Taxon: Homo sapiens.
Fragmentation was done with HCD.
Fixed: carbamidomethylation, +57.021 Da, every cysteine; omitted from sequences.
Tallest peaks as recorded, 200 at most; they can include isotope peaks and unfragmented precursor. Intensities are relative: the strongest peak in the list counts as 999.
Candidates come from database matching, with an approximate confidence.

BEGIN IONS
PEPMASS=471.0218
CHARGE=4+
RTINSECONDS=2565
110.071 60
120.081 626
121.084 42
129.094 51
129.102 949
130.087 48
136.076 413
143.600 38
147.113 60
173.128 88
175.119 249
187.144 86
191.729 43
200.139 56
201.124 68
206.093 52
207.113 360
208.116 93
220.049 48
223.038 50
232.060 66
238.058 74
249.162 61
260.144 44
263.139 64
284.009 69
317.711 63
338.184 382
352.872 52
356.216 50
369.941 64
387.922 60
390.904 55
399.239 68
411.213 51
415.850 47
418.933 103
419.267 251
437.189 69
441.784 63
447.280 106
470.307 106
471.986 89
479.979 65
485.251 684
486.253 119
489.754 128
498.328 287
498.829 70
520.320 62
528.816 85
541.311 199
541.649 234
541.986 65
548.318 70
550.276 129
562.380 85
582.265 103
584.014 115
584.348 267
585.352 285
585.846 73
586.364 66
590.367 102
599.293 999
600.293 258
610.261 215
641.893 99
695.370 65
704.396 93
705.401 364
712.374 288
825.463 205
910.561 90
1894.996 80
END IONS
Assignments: 175.119: y1 +R; 338.184: y2 +Y; 485.251: y3 +F; 599.293: y4 +N; 712.374: y5 +I; 825.463: y6 +L; 705.401: y10 2+; 541.311: y12 3+ +VL; 584.014: y13 3+ +K; 260.144: b2 +MK; 447.280: b7 2+; 528.816: b8 2+ +Y; 352.872: b8 3+; 585.352: b9 2+ +L; 641.893: b10 2+ +I; 582.265: y4-NH3; 110.071: immonium H; 120.081: immonium F; 136.076: immonium Y; 121.084: immonium F 13C; 486.253: y3 13C; 541.649: y12 3+ 13C; 541.986: y12 3+ 13C2; 600.293: y4 13C
Best hit: MKVLRHKYLINFYR
Posterior probability: 0.99
Mods: none | From protein: Testis-specific serine/threonine-protein kinase 4 (TSSK4, Q6SA08) | Protein positions: 77-90